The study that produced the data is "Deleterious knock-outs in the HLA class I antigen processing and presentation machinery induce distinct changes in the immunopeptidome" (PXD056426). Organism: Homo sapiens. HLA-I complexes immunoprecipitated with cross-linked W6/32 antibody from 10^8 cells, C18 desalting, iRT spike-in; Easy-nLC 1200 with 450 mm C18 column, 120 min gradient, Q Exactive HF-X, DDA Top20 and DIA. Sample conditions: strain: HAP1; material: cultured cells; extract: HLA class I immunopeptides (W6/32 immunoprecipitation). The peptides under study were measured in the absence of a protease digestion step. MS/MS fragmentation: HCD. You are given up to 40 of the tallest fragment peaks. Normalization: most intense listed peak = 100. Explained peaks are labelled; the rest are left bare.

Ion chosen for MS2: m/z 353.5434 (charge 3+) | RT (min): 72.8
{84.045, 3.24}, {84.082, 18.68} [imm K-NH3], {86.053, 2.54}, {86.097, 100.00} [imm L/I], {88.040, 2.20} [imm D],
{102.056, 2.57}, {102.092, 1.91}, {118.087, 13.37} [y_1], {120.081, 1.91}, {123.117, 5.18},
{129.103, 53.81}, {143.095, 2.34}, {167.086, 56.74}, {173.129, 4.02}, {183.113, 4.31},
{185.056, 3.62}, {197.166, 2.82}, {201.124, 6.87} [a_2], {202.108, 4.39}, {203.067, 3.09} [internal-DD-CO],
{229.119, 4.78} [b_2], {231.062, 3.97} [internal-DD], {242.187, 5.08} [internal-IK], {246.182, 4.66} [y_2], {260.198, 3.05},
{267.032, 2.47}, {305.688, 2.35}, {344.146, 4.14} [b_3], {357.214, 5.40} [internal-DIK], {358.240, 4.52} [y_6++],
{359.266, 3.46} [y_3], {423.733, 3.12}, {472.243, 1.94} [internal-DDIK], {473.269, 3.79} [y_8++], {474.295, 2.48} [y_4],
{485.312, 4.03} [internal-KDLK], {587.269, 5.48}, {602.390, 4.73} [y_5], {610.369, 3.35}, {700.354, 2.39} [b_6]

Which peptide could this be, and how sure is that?
1. LDDIKDLKV - 0.99

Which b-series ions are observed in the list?
b2, b3 and b6.